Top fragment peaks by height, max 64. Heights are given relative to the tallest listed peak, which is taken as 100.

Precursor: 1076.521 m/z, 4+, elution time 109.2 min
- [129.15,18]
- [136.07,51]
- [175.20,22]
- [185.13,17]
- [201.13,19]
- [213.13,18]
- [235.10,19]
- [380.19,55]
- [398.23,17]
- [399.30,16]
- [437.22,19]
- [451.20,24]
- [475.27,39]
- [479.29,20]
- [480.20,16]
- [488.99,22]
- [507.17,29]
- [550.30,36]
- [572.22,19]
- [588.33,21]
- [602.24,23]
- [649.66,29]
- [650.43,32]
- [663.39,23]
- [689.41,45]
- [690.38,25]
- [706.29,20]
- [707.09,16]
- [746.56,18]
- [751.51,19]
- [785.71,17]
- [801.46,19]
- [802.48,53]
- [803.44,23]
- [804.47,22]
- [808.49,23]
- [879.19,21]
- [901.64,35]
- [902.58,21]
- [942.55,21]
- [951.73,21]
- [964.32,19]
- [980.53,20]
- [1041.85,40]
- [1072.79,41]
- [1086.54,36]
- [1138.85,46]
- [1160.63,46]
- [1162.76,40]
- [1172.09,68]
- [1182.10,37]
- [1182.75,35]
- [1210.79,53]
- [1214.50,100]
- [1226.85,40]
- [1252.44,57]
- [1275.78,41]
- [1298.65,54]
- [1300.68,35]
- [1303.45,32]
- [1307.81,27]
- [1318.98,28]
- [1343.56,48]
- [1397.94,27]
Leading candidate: none found
Precursor neutral mass: 4302.055 Da

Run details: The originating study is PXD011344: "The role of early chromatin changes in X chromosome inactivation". The sample derives from Mus musculus. Sample conditions: strain: TX1072 female embryonic stem cell line or derived clone; material: embryonic stem cell nuclear extract; extract: anti-FLAG immunoprecipitation, on-bead digest. Digest: trypsin. The fragmentation method was HCD, and the measurements were made on Orbitrap Fusion. Fragments were measured at unit resolution, so match them within 0.5 m/z.